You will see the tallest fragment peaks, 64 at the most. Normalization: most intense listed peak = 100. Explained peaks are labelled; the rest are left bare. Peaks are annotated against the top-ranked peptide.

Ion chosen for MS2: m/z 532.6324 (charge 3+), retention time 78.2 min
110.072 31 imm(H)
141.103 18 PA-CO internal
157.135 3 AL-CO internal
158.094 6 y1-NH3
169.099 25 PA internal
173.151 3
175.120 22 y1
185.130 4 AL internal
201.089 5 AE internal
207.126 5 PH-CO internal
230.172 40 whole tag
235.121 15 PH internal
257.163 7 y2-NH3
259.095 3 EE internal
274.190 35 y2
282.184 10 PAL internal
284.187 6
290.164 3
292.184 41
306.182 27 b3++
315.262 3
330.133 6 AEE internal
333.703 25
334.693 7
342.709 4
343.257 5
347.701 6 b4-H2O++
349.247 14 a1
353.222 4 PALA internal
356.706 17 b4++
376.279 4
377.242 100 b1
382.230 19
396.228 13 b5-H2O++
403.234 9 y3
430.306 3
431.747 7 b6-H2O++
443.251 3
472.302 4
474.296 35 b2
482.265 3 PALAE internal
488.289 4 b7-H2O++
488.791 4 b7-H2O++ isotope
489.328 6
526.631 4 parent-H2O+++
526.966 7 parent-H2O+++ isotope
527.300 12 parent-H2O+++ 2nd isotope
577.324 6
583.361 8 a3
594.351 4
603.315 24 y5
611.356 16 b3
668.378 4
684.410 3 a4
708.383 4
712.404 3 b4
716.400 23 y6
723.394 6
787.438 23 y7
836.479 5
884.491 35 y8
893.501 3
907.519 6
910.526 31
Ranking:
1. (+229.16)-FPHTPALAEEVR	confident, 99%
Molecular formula: C70[13C]4H115N18[15N]O20
Share of listed intensity explained: 76%
Backbone bonds with an ion: 10 of 11
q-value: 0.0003
Source protein: 4Fe-4S ferredoxin-type domain-containing protein (Dhaf_2910, B8FYL0)
Position in protein: 43-54
Taxon: Desulfitobacterium hafniense
Order taken from the database: A8-E9

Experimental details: The sample was sourced from Desulfitobacterium hafniense DCB-2. Experimental condition: strain: DCB-2; material: cells; extract: OFF-Gel peptide fraction; fraction: 05. Enzyme: trypsin. Instrument: Orbitrap Fusion Lumos; fragmentation: HCD.